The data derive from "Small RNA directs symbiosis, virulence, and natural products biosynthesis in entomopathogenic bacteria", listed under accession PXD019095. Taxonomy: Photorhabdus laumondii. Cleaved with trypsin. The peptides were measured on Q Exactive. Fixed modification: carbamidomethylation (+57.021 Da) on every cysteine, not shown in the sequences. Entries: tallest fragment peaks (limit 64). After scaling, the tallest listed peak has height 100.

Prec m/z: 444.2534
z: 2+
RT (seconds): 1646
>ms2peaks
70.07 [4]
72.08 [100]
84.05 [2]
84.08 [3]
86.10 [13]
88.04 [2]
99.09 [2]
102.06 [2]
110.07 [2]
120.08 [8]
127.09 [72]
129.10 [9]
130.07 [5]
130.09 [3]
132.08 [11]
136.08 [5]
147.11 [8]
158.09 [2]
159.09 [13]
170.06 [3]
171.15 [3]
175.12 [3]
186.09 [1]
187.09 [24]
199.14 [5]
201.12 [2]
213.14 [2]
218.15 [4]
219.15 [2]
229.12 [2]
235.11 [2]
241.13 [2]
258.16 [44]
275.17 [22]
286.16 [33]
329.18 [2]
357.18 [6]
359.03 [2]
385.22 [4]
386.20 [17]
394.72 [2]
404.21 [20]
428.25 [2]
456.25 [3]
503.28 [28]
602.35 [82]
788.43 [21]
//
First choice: VWVVEGAK
Reliability: near certain
Modifications: none; Formula: C42H66N10O11; Precursor mass error: +1.1 ppm; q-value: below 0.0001; From protein: Large ribosomal subunit protein bL19 (rplS, Q7N798); Position in protein: 30-37; Measured neutral mass: 886.492 Da; Order taken from the database: none
Ion assignments: 147.11 (y1), 218.15 (y2), 275.17 (y3), 404.21 (y4), 503.28 (y5), 602.35 (y6), 788.43 (y7), 394.72 (y7++), 286.16 (b2), 129.10 (y1-H2O), 130.09 (y1-NH3), 201.12 (y2-NH3), 386.20 (y4-H2O), 258.16 (a2), 171.15 (internal-VV-CO), 199.14 (internal-VV), 229.12 (internal-VE), 357.18 (internal-VEGA), 385.22 (internal-VVEG), 72.08 (immonium V), 84.05 (immonium E-H2O), 84.08 (immonium K-NH3), 102.06 (immonium E), 159.09 (immonium W)